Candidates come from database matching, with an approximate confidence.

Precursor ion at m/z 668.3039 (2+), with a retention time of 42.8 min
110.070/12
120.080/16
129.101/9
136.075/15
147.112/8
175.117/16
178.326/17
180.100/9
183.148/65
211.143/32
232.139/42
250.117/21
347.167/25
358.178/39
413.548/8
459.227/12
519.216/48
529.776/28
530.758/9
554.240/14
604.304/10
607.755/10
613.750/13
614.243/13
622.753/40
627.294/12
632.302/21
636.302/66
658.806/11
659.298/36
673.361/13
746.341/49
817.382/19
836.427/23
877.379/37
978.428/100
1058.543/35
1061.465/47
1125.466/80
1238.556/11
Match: PLM[Oxidation]TMNIGDDGR
How sure: 99%
Mods: oxidation on M3; Calculated monoisotopic mass: 1334.5959 Da; Error: -2.0 ppm; Matched intensity: 68%; Bonds covered: 10 of 11; Source protein: Pentafunctional AROM polypeptide (FGENESH: predicted gene_5.443, A0A0K3CEP5); Position in protein: 1291-1302; Measured neutral mass: 1334.593 Da
Fragment annotation: y1 at 175.12, a2 at 183.15, b2 at 211.14, y2 at 232.14, y3 at 347.17, b3 at 358.18, b4 at 459.23, y5 at 519.22, y6 at 632.30, precursor-CH4SO 2+ at 636.30, precursor-H2O 2+ at 659.30, y7 at 746.34, b7 at 817.38, y8 at 877.38, y9 at 978.43, y10-CH4SO at 1061.47, y10 at 1125.47, y11 at 1238.56

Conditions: Species in the dataset: Yarrowia lipolytica and Rhodotorula toruloides. The sample: strain: IFO0880; material: cells; method: label-free data-dependent acquisition, Orbitrap Fusion Lumos. The protease used was trypsin. Fragmented using HCD.